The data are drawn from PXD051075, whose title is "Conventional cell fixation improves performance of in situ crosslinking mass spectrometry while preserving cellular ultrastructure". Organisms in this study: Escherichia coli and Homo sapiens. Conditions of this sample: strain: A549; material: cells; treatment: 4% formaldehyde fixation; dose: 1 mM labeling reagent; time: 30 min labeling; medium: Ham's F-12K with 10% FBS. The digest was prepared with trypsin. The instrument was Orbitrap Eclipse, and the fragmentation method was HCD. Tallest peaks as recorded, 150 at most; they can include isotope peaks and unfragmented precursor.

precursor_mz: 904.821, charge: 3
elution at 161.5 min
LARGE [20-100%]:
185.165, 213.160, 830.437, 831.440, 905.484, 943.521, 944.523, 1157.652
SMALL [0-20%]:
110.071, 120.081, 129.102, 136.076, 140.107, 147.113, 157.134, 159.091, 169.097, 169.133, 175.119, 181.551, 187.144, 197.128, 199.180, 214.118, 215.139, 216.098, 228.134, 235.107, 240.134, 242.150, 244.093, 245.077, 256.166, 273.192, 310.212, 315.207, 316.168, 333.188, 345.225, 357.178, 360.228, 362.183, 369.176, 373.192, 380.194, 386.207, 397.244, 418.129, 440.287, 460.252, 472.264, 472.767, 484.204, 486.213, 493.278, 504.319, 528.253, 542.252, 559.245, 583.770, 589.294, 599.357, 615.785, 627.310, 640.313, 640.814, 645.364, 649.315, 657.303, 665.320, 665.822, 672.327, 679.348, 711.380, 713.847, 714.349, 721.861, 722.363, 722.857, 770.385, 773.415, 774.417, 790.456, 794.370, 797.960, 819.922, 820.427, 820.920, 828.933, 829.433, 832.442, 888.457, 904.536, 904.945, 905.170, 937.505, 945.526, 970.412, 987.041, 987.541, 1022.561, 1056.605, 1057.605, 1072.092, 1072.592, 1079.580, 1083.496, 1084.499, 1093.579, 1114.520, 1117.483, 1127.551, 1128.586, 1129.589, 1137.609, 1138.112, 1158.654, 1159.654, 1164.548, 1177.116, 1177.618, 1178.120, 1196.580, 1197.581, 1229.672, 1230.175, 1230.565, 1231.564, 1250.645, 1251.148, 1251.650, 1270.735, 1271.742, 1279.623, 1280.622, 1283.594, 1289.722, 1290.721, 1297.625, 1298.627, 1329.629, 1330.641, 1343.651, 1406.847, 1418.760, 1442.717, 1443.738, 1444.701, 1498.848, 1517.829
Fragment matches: 120.081 is immonium F; 169.097 is int. PA; 175.119 is y1; 185.165 is a2; 187.144 is int. IT-CO; 197.128 is int. IT-H2O; 213.160 is b2; 215.139 is int. IT; 216.098 is int. DQ-CO; 240.134 is int. PAA; 242.150 is int. GK(prop); 244.093 is int. DQ; 245.077 is int. ED; 316.168 is int. FPA; 345.225 is y3; 357.178 is int. QDL; 360.228 is b3; 369.176 is int. PAAE; 460.252 is y4; 472.264 is y8^2; 472.767 is y8^2 13C; 484.204 is int. PAAED; 589.294 is y5; 599.357 is b6; 665.320 is b12^2; 665.822 is b12^2 13C; 721.861 is b13^2; 722.363 is b13^2 13C; 773.415 is y6; 774.417 is y6 13C; 819.922 is b15-H2O^2; 820.427 is b15-H2O^2 13C; 828.933 is b15^2; 829.433 is b15^2 13C; 830.437 is y7; 831.440 is y7 13C; 832.442 is y7 13C2; 943.521 is y8; 944.523 is y8 13C; 945.526 is y8 13C2; 1056.605 is y9; 1057.605 is y9 13C; 1128.586 is y20^2; 1157.652 is y10; 1158.654 is y10 13C; 1159.654 is y10 13C2; 1177.116 is y21^2; 1177.618 is y21^2 13C; 1178.120 is y21^2 13C2; 1250.645 is y22^2; 1251.148 is y22^2 13C; 1251.650 is y22^2 13C2; 1270.735 is y11; 1271.742 is y11 13C; 1329.629 is b12; 1330.641 is b12 13C; 1442.717 is b13; 1498.848 is y13
First choice: VIFPAAEDKDQDLITIIGK(prop)EDAVR
Chance of being right: 0.90
Matched intensity: 52% | Bond coverage: 16 of 23 | Source protein: Vigilin (HDLBP, Q00341) | Position in protein: 761-784 | Taxon: Homo sapiens | Precursor neutral mass: 2711.441 Da | Order taken from the database: V1-I2, E7-Q11, A22-V23